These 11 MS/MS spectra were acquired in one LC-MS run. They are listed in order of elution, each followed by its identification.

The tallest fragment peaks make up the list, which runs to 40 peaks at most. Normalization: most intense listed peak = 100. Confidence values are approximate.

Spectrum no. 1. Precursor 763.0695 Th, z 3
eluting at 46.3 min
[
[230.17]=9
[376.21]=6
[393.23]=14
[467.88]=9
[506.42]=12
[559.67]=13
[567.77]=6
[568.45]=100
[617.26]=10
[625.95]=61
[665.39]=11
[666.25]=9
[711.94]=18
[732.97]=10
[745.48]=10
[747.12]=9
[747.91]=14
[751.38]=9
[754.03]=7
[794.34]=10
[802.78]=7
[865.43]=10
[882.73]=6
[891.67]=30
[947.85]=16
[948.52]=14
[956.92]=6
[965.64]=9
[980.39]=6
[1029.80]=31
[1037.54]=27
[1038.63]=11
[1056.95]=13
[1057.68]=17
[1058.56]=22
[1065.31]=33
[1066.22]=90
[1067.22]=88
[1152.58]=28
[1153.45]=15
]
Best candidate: [TMT6plex]-YLC[Carbamidomethyl]QAGDDSNSNK[TMT6plex]K[TMT6plex] (99%)
Calculated mass: 2286.1883 Da; Mass error: -0.7 ppm; Bonds covered: 8 of 13; Measured neutral mass: 2286.187 Da; Residues whose order the peaks leave open: C3-Q4, G6-D7, S9-N10, S11-K13
Peaks accounted for: 376.21 = y1 | 393.23 = b1 | 467.88 = y4++ | 506.42 = b2 | 567.77 = b8-H2O++ | 568.45 = y6++ | 625.95 = y7++ | 711.94 = y9++ or b11-H2O++ | 794.34 = b4 | 865.43 = b5 | 882.73 = y12-H2O++ | 891.67 = y12++ | 956.92 = b13++ | 1037.54 = b7 | 1038.63 = b7 iso1 | 1152.58 = b8 | 1153.45 = b8 iso1

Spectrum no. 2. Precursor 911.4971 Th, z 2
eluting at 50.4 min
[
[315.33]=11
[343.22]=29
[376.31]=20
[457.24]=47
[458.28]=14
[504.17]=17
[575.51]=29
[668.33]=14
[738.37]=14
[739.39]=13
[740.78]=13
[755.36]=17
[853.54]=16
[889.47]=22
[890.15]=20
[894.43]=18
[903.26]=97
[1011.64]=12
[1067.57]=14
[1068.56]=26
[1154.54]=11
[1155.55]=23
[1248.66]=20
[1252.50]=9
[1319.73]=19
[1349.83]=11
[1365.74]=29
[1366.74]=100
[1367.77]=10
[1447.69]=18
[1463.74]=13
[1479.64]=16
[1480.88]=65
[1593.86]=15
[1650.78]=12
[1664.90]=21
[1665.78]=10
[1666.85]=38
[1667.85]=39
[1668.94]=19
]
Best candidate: [TMT6plex]-INPNSGGTNYAQK[TMT6plex] (99%)
Calculated mass: 1820.9787 Da; Mass error: +0.5 ppm; Bonds covered: 7 of 12; Measured neutral mass: 1820.980 Da; Residues whose order the peaks leave open: P3-N4, G6-Y10
Peaks accounted for: 315.33 = a1 | 343.22 = b1 | 376.31 = y1 | 457.24 = b2 | 458.28 = b2 iso1 | 504.17 = y2 | 575.51 = y3 | 668.33 = b4 | 738.37 = y4 or b5-NH3 | 740.78 = y12++ | 755.36 = b5 | 903.26 = precursor-NH3++ | 1067.57 = y8 | 1154.54 = y9 | 1365.74 = y11 | 1479.64 = y12

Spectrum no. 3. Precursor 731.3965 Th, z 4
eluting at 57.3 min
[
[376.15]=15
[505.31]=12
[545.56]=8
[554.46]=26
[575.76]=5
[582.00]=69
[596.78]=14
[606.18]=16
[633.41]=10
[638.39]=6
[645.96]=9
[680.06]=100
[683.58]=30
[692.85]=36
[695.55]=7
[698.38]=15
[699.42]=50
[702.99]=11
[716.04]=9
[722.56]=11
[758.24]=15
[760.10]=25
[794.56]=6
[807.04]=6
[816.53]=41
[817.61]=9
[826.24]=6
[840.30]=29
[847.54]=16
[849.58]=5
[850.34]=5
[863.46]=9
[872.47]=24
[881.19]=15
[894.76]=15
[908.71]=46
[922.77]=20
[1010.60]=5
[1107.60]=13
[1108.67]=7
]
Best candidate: [TMT6plex]-YK[TMT6plex]PVTN[Deamidated]QVEC[Carbamidomethyl]HPYLTQEK[TMT6plex] (90%)
Calculated mass: 2921.5566 Da; Mass error: +0.1 ppm; Bonds covered: 9 of 17; Measured neutral mass: 2921.557 Da; Residues whose order the peaks leave open: Y1-N6, Y13-T15, E17-K18
Peaks accounted for: 376.15 = y1 or b2++ | 505.31 = y2 | 554.46 = y7++ | 582.00 = b6++ | 606.18 = b11+++ | 633.41 = y3 | 638.39 = b12+++ | 645.96 = b7++ | 692.85 = y15+++ or b13+++ | 695.55 = b8++ | 702.99 = y9++ | 722.56 = a2 | 760.10 = b9++ | 807.04 = b16+++ | 840.30 = b10++ | 847.54 = y5 or b3 | 881.19 = y12++ | 908.71 = b11++ | 1010.60 = y6 | 1107.60 = y7 | 1108.67 = y7 iso1

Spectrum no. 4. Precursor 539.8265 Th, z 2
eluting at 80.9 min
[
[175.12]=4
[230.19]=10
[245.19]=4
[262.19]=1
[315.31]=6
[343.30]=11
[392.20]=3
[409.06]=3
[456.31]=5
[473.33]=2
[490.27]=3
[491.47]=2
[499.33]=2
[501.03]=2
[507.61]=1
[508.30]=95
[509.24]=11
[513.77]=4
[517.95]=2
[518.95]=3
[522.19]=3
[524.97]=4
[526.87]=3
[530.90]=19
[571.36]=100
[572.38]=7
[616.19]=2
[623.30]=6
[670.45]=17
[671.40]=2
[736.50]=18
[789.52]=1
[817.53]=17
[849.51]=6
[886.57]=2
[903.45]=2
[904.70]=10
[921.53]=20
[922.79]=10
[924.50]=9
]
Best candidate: [TMT6plex]-IIDVFSR (99%)
Calculated mass: 1077.6385 Da; Mass error: -0.1 ppm; Bonds covered: 6 of 6; Measured neutral mass: 1077.638 Da; Residues whose order the peaks leave open: none
Peaks accounted for: 175.12 = y1 | 245.19 = y2-NH3 | 262.19 = y2 | 315.31 = a1 | 343.30 = b1 | 392.20 = y3-NH3 | 456.31 = b2 | 490.27 = y4-H2O | 508.30 = y4 | 509.24 = y4 iso1 | 530.90 = precursor-H2O++ | 571.36 = b3 | 572.38 = b3 iso1 | 623.30 = y5 | 670.45 = b4 | 671.40 = b4 iso1 | 736.50 = y6 | 817.53 = b5 | 886.57 = b6-H2O | 904.70 = b6

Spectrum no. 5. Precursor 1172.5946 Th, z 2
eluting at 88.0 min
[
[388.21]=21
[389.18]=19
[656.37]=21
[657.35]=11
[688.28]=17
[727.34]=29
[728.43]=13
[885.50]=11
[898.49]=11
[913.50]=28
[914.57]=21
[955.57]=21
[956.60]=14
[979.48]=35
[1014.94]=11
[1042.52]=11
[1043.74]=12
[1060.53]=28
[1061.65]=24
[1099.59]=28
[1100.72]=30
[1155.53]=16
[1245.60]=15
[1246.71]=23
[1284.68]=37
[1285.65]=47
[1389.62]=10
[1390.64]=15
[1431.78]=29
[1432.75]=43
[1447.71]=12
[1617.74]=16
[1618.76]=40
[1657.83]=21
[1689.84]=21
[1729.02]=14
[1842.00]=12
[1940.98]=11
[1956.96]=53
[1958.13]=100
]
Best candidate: [TMT6plex]-SAPGNAWFGQGSGPIALDDVR (99%)
Calculated mass: 2343.1810 Da; Mass error: -2.7 ppm; Bonds covered: 10 of 20; Measured neutral mass: 2343.175 Da; Residues whose order the peaks leave open: S1-A2, P3-N5, G9-Q10, G11-S12, P14-I15, A16-D18, D19-R21
Peaks accounted for: 388.21 = b2 | 389.18 = y3 | 656.37 = b5 | 657.35 = b5 iso1 | 688.28 = y6 | 727.34 = b6 | 728.43 = b6 iso1 | 885.50 = a7 | 898.49 = y8 | 913.50 = b7 | 914.57 = b7 iso1 | 955.57 = y9 | 956.60 = y9 iso1 | 979.48 = y19++ | 1042.52 = y10 or b8-H2O | 1060.53 = b8 | 1099.59 = y11 or b9-H2O | 1245.60 = b10 | 1284.68 = y13 | 1285.65 = b11-NH3 | 1389.62 = b12 | 1431.78 = y14 | 1617.74 = y15 | 1956.96 = y19

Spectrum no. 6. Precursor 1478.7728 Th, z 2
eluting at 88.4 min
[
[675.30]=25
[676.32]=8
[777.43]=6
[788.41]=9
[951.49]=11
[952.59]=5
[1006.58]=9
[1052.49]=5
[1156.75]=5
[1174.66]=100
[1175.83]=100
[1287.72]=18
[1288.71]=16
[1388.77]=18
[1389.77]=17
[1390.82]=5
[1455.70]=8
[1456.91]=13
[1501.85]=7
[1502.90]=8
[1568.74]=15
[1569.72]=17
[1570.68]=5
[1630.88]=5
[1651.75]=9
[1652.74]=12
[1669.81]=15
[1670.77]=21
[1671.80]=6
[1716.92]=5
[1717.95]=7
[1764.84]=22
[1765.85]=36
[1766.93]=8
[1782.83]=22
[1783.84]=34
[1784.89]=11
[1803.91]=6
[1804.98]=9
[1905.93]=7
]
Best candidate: [TMT6plex]-DASGDLYTTSSQLTLPATQC[Carbamidomethyl]LAGK[TMT6plex] (99%)
Calculated mass: 2955.5265 Da; Mass error: +1.5 ppm; Bonds covered: 12 of 23; Measured neutral mass: 2955.531 Da; Residues whose order the peaks leave open: D1-D5, S11-Q12, P16-A17, T18-Q19, C20-K24
Peaks accounted for: 675.30 = b5 | 676.32 = b5 iso1 | 777.43 = y5 | 788.41 = b6 | 951.49 = b7 | 952.59 = b7 iso1 | 1006.58 = y7 | 1052.49 = b8 | 1156.75 = y9-H2O | 1174.66 = y9 | 1287.72 = y10 | 1288.71 = y10 iso1 | 1388.77 = y11 | 1389.77 = y11 iso1 | 1455.70 = b12 | 1501.85 = y12 | 1568.74 = b13 | 1569.72 = b13 iso1 | 1651.75 = b14-H2O | 1652.74 = b14-NH3 | 1669.81 = b14 | 1716.92 = y14 | 1717.95 = y14 iso1 | 1764.84 = b15-H2O | 1765.85 = b15-NH3 | 1766.93 = b15-NH3 iso1 | 1782.83 = b15 | 1803.91 = y15

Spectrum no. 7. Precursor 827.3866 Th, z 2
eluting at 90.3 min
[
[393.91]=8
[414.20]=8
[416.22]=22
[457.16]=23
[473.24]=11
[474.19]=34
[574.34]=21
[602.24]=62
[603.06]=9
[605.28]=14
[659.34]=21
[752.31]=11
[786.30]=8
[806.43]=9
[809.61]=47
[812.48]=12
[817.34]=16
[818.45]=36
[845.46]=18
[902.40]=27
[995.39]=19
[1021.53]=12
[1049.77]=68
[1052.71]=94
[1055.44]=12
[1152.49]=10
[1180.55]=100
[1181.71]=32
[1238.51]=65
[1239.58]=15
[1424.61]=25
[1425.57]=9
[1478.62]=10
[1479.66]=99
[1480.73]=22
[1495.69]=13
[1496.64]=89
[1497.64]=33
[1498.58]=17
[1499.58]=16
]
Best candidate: [TMT6plex]-WGEGWGFMPSDR (99%)
Calculated mass: 1652.7609 Da; Mass error: -1.3 ppm; Bonds covered: 9 of 11; Measured neutral mass: 1652.759 Da; Residues whose order the peaks leave open: P9-D11
Peaks accounted for: 416.22 = b1 | 457.16 = y4-NH3 | 473.24 = b2 | 474.19 = y4 | 574.34 = a3 | 602.24 = b3 | 603.06 = b3 iso1 | 605.28 = y5 | 659.34 = b4 | 752.31 = y6 | 809.61 = y7 | 817.34 = a5 | 818.45 = precursor-H2O++ | 845.46 = b5 | 902.40 = b6 | 995.39 = y8 | 1021.53 = a7 | 1052.71 = y9 | 1180.55 = b8 | 1181.71 = b8 iso1 | 1238.51 = y11 | 1239.58 = y11 iso1 | 1479.66 = b11 | 1480.73 = b11 iso1

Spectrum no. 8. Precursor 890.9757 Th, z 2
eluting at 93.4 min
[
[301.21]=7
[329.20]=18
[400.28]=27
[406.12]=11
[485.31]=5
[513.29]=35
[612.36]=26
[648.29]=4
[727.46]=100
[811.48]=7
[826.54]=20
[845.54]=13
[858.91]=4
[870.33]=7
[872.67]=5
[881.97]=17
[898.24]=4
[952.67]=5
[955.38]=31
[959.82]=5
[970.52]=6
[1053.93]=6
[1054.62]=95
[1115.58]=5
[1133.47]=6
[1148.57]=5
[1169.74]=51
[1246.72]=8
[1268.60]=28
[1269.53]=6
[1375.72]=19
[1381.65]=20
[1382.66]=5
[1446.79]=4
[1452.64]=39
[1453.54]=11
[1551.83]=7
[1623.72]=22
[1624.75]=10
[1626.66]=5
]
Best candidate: [TMT6plex]-VALVDVGSYLEAC[Carbamidomethyl]R (99%)
Calculated mass: 1779.9392 Da; Mass error: -1.3 ppm; Bonds covered: 12 of 13; Measured neutral mass: 1779.937 Da; Residues whose order the peaks leave open: C13-R14
Peaks accounted for: 301.21 = a1 | 329.20 = b1 | 400.28 = b2 | 406.12 = y3 | 485.31 = a3 | 513.29 = b3 | 612.36 = b4 | 648.29 = y5 | 727.46 = b5 | 811.48 = y6 | 826.54 = b6 | 881.97 = precursor-H2O++ | 898.24 = y7 | 952.67 = b8-H2O | 955.38 = y8 | 970.52 = b8 | 1054.62 = y9 | 1115.58 = b9-H2O | 1133.47 = b9 | 1169.74 = y10 | 1246.72 = b10 | 1268.60 = y11 | 1269.53 = y11 iso1 | 1375.72 = b11 | 1381.65 = y12 | 1382.66 = y12 iso1 | 1446.79 = b12 | 1452.64 = y13 | 1453.54 = y13 iso1

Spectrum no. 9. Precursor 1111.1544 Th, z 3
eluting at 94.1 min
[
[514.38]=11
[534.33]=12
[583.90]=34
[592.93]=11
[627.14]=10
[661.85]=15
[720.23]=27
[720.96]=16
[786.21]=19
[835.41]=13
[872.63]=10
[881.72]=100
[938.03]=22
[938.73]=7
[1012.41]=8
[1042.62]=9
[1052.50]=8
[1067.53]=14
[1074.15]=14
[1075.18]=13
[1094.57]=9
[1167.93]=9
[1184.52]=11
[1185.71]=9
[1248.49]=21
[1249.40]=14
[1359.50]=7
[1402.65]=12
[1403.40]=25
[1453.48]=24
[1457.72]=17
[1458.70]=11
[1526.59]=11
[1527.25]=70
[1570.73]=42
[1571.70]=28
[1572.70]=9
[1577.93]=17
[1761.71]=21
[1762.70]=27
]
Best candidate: [TMT6plex]-DLC[Carbamidomethyl]GC[Carbamidomethyl]YSVSSVLPGC[Carbamidomethyl]AQPWNHGETFTC[Carbamidomethyl] (90%)
Calculated mass: 3330.4405 Da; Mass error: +0.3 ppm; Bonds covered: 9 of 26; Measured neutral mass: 3330.441 Da; Residues whose order the peaks leave open: D1-C5, S7-V8, S9-V11, P13-Q17, P18-E23, T26-C27
Peaks accounted for: 583.90 = b8-H2O++ | 592.93 = b8++ | 835.41 = b5 | 881.72 = y15++ | 938.03 = y16++ | 1042.62 = b17++ | 1067.53 = b7-H2O | 1167.93 = y21++ | 1184.52 = b8 | 1185.71 = b8 iso1 | 1248.49 = y10 | 1249.40 = y10 iso1 | 1359.50 = y11-NH3 | 1402.65 = b23++ | 1453.48 = b24++ | 1457.72 = b11 | 1458.70 = b11 iso1 | 1526.59 = b25++ | 1570.73 = b12 | 1571.70 = b12 iso1 | 1761.71 = y15 | 1762.70 = y15 iso1

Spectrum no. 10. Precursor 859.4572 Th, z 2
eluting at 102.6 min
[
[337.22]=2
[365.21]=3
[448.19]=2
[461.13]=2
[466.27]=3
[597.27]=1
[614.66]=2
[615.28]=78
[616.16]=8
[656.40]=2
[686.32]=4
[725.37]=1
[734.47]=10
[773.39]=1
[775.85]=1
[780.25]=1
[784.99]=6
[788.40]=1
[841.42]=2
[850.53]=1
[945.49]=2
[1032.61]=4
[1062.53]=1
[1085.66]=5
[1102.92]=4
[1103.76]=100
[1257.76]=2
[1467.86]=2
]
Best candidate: [TMT6plex]-LTLVC[Carbamidomethyl]ESAPGPITM (90%)
Calculated mass: 1716.8993 Da; Mass error: +0.3 ppm; Bonds covered: 6 of 13; Measured neutral mass: 1716.900 Da; Residues whose order the peaks leave open: L1-V4, C5-E6, P9-G10, P11-I12, T13-M14
Peaks accounted for: 615.28 = y6 | 616.16 = y6 iso1 | 656.40 = b4 | 686.32 = y7 | 734.47 = b12++ | 945.49 = b6 | 1032.61 = b7 | 1085.66 = b8-H2O | 1103.76 = b8 | 1257.76 = b10 | 1467.86 = b12

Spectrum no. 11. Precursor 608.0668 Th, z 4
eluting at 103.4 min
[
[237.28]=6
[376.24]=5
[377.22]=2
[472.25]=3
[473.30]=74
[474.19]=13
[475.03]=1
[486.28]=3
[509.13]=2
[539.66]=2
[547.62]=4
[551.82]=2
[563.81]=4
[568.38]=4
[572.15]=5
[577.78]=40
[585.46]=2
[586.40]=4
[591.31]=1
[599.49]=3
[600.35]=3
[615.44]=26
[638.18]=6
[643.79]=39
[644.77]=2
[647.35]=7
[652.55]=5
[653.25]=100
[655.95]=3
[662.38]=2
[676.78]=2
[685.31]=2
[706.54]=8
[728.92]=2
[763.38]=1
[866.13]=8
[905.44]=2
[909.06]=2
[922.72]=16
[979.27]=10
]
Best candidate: [TMT6plex]-FLDGNELTLADC[Carbamidomethyl]NLLPK[TMT6plex] plus a calcium ion in place of two protons (+37.947 Da), site not determined (90%)
Measured neutral mass: 2428.238 Da
Peaks accounted for: 237.28 = y2++ | 376.24 = y1 | 472.25 = b2-H2O | 473.30 = y2 | 474.19 = y2 iso1 | 563.81 = y7++ | 568.38 = y3-H2O | 586.40 = y3 | 599.49 = y8++ | 643.79 = b10-H2O++ | 652.55 = b10++ | 655.95 = y9++ | 662.38 = b4 | 706.54 = y10++ | 866.13 = b13++ | 905.44 = b6 | 922.72 = b14++ | 979.27 = b15++

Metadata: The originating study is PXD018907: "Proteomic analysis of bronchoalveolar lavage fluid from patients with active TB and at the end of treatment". Species of origin: Homo sapiens. Sample conditions: material: bronchoalveolar lavage fluid supernatant; mixed groups: active TB pretreatment and end of treatment in one TMT set; extract: albumin and IgG depleted, C18 StageTip fractionated peptides; fraction: fraction 6. For digestion, trypsin was used. MS instrument: Orbitrap Fusion Lumos | fragmentation: CID. The fragment scans are low resolution (about ±0.5 m/z).